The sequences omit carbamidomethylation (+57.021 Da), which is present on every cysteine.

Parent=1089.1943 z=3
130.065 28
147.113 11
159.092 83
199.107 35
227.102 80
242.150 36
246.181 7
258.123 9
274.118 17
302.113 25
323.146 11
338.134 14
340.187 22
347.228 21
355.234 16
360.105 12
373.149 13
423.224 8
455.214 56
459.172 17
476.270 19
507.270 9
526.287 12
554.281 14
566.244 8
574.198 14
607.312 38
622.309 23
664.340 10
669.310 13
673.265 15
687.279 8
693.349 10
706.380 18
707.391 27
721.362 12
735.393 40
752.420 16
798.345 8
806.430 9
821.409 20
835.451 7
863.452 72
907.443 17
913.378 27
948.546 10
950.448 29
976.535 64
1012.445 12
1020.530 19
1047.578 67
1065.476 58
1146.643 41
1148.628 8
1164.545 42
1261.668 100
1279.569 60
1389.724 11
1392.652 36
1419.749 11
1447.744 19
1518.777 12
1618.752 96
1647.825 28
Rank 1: IQLWGHQIAVDWAEPEIDVDEDVMETVK
Reliability: secure
Modified residues: none
Calculated mass: 3264.5649 Da
Explained intensity: 81%
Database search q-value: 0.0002
Measured neutral mass: 3264.561 Da
Order taken from the database: I1-Q2, W4-H6, P15-E16
Peak annotations:
130.065 28 = unknown
147.113 11 = y1
159.092 83 = immonium W
199.107 35 = internal-EP-CO
227.102 80 = internal-EP
242.150 36 = b2
246.181 7 = y2
258.123 9 = internal-WA
274.118 17 = internal-DW-CO
302.113 25 = internal-DW
323.146 11 = internal-GHQ
338.134 14 = unknown
340.187 22 = internal-PEI
347.228 21 = y3
355.234 16 = b3
360.105 12 = internal-DED
373.149 13 = internal-DWA
423.224 8 = b7-H2O^2+
455.214 56 = internal-PEID
459.172 17 = internal-DVDE
476.270 19 = y4
507.270 9 = unknown
526.287 12 = unknown
554.281 14 = internal-PEIDV
566.244 8 = unknown
574.198 14 = unknown
607.312 38 = y5
622.309 23 = unknown
664.340 10 = unknown
669.310 13 = internal-PEIDVD
673.265 15 = unknown
687.279 8 = unknown
693.349 10 = unknown
706.380 18 = y6
707.391 27 = unknown
721.362 12 = unknown
735.393 40 = b6
752.420 16 = unknown
798.345 8 = unknown
806.430 9 = unknown
821.409 20 = y7
835.451 7 = a7
863.452 72 = b7
907.443 17 = unknown
913.378 27 = unknown
948.546 10 = a8
950.448 29 = y8
976.535 64 = b8
1012.445 12 = unknown
1020.530 19 = unknown
1047.578 67 = b9
1065.476 58 = y9
1146.643 41 = b10
1148.628 8 = unknown
1164.545 42 = y10
1261.668 100 = b11
1279.569 60 = y11
1389.724 11 = unknown
1392.652 36 = y12
1419.749 11 = a12
1447.744 19 = b12
1518.777 12 = b13
1618.752 96 = y14
1647.825 28 = b14

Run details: Cell lysates digested, peptides fractionated into many fractions (possibly stable isotope labelled), analysed by LC-MS/MS on an Orbitrap Fusion Lumos; reanalysed with MaxQuant. The sample was digested using trypsin. Data were collected on Orbitrap Fusion Lumos.